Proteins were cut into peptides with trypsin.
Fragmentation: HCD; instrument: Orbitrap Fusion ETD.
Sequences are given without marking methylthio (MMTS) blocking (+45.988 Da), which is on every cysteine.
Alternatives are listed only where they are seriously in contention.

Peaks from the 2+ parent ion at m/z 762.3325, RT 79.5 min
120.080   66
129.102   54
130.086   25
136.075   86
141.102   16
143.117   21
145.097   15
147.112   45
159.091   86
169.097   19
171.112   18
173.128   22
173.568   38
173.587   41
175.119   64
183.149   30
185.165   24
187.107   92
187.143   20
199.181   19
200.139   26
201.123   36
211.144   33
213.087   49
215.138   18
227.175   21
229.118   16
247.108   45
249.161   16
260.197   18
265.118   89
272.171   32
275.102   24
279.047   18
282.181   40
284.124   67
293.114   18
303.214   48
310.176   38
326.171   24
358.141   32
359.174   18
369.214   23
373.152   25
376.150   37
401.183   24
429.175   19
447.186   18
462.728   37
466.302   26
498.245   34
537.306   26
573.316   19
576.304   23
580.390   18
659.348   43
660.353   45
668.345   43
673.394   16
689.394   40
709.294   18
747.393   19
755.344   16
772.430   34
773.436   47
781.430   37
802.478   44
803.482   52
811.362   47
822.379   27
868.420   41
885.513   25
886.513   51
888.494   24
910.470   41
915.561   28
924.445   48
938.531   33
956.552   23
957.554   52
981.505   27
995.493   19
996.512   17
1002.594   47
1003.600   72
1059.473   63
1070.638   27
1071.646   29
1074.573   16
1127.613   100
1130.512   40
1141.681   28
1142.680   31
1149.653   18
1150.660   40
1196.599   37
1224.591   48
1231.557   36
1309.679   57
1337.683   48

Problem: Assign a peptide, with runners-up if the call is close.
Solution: EYTACELMNIYK (0.99)

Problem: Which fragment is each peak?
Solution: 147.112 y1 | 310.176 y2 | 537.306 y4 | 668.345 y5 | 781.430 y6 | 910.470 y7 | 1059.473 y8 | 1130.512 y9 | 1231.557 y10 | 293.114 b2 | 129.102 y1-H2O | 130.086 y1-NH3 | 275.102 b2-H2O | 376.150 b3-H2O | 447.186 b4-H2O | 265.118 a2 | 136.075 immonium Y

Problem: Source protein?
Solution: Phenylalanine--tRNA ligase beta subunit (Farsb, Q9WUA2), residues 191 to 202.

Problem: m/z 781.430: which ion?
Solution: That peak, m/z 781.430, is y6: the last 6 residues (LMNIYK), charge 1+.

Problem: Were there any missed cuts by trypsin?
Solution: No site was missed.

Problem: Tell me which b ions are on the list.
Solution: b2.